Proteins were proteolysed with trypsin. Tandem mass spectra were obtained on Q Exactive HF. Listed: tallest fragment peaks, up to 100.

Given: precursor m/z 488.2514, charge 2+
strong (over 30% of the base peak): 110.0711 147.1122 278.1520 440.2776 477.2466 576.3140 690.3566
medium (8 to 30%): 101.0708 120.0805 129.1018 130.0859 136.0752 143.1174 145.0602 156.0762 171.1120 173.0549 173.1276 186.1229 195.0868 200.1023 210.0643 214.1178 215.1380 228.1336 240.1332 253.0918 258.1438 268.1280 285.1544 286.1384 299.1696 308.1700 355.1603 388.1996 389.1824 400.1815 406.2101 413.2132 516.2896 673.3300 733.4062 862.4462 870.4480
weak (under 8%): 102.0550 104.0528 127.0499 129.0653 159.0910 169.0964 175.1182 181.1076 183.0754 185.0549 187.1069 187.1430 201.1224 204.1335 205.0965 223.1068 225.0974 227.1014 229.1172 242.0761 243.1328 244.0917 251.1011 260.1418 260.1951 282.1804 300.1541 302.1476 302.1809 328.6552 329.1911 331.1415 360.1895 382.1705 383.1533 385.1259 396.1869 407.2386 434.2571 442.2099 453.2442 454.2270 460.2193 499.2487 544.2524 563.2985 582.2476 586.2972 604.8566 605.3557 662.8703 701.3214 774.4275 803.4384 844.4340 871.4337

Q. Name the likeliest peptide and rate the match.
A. DGLNVAQMK [0.99]

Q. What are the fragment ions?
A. {"y1": 147.1122, "y2": 278.1520, "y3": 406.2101, "y4": 477.2466, "y5": 576.3140, "y6": 690.3566, "y7": 803.4384, "b2": 173.0549, "b3": 286.1384, "b4": 400.1815, "b5": 499.2487, "y1-18": 129.1018, "y1-17": 130.0859, "y2-18": 260.1418, "y3-18": 388.1996, "y3-17": 389.1824, "y4-17": 460.2193, "y6-17": 673.3300, "b3-18": 268.1280, "b4-18": 382.1705, "b4-17": 383.1533, "a2": 145.0602, "a3": 258.1438, "int. GL-28": 143.1174, "int. GL": 171.1120, "int. NV-28": 186.1229, "int. AQ": 200.1023, "int. NV": 214.1178, "int. LN": 228.1336, "int. GLN": 285.1544, "int. VAQ": 299.1696, "int. AQM": 331.1415, "int. NVAQ": 413.2132, "Imm-Q": 101.0708, "Imm-M": 104.0528}

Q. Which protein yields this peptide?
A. Endoplasmin-like (LOC116304863, A0A6P8IX34, Actinia tenebrosa), residues 66 to 74.

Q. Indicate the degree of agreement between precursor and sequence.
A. Error in ppm: +2.8 (calculated m/z 488.2500).

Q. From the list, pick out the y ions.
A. y1, y2, y3, y4, y5, y6 and y7.